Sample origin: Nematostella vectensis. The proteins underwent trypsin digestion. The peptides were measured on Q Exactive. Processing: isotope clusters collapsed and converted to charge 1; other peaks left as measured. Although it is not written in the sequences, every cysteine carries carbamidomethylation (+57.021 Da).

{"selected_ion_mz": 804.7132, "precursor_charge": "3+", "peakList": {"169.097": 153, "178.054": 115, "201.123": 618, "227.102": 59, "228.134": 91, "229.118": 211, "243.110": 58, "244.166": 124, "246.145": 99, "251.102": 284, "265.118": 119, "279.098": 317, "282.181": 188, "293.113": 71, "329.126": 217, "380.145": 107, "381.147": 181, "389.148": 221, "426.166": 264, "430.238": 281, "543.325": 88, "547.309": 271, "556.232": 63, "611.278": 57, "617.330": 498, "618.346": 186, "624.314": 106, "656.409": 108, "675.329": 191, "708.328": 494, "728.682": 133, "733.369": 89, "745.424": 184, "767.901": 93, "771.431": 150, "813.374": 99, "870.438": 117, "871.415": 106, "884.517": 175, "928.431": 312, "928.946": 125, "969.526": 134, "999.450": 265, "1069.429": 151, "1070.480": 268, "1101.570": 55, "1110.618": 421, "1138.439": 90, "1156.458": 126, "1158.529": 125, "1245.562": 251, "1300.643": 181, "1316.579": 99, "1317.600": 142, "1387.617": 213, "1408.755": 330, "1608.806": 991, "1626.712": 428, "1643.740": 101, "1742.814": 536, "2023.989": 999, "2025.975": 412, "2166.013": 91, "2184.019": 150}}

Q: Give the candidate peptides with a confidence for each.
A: DICPALVQQAASGACHDAPTTTK, 99%

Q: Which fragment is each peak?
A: 201.123: a2+ | 229.118: b2+ | 282.181: internal-PAL | 329.126: internal-CPA | 389.148: b3+ | 547.309: y5+ | 618.346: y6+ | 728.682: y21+++ | 733.369: y7+ | 813.374: y16-H2O++ | 870.438: y8+ | 1158.529: y11+ | 1245.562: y12+ | 1316.579: y13+ | 1387.617: y14+ | 1626.712: y16-NH3+ | 1643.740: y16+ | 1742.814: y17+ | 2023.989: y20+ | 2166.013: y21-H2O+ | 2184.019: y21+